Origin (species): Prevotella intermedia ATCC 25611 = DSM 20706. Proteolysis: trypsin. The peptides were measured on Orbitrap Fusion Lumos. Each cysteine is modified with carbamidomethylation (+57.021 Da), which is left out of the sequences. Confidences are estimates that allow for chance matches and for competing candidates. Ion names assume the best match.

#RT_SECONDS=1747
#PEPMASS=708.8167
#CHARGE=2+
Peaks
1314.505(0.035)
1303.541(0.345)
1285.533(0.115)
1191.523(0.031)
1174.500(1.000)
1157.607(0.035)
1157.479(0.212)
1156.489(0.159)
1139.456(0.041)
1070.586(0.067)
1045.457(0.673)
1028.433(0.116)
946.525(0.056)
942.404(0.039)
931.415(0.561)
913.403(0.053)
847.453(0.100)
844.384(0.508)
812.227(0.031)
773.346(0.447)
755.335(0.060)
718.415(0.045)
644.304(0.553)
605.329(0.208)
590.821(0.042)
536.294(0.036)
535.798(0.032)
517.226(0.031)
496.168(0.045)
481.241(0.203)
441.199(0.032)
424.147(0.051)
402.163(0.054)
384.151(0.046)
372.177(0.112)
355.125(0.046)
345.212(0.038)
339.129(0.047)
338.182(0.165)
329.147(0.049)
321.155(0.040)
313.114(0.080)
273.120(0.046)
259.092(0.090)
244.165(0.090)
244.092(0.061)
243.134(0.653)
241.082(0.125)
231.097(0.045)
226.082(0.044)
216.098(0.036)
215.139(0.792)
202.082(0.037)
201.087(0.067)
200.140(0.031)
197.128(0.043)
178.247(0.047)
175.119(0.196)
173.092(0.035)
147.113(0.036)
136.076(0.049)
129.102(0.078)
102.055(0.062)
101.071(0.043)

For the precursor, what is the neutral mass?
(m/z − 1.00728) × 2 = 1415.619 Da.

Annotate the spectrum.
102.055 E immonium | 136.076 Y immonium | 173.092 int. AE-CO | 175.119 y1 | 201.087 int. AE | 202.082 int. NS | 215.139 a2 | 216.098 int. EN-CO | 226.082 int. EN-H2O | 231.097 int. EE-CO | 241.082 int. EE-H2O | 243.134 b2 | 244.092 int. EN | 259.092 int. EE | 273.120 int. NSA | 321.155 y2-NH3 | 338.182 y2 | 372.177 b3 | 402.163 int. ENSA | 481.241 y3 | 644.304 y4 | 844.384 y6 | 913.403 y7-H2O | 931.415 y7 | 1028.433 y8-NH3 | 1045.457 y8 | 1156.489 y9-H2O | 1157.479 y9-NH3 | 1174.500 y9 | 1285.533 y10-H2O | 1303.541 y10

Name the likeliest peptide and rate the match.
IEENSAEYE(+14.02)YR, 0.90

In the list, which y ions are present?
y1, y2, y3, y4, y6, y7, y8, y9 and y10.

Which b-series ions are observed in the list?
b2 and b3.

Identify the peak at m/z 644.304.
The signal at m/z 644.304 corresponds to y4, namely the last 4 residues (YEYR), charge 1+.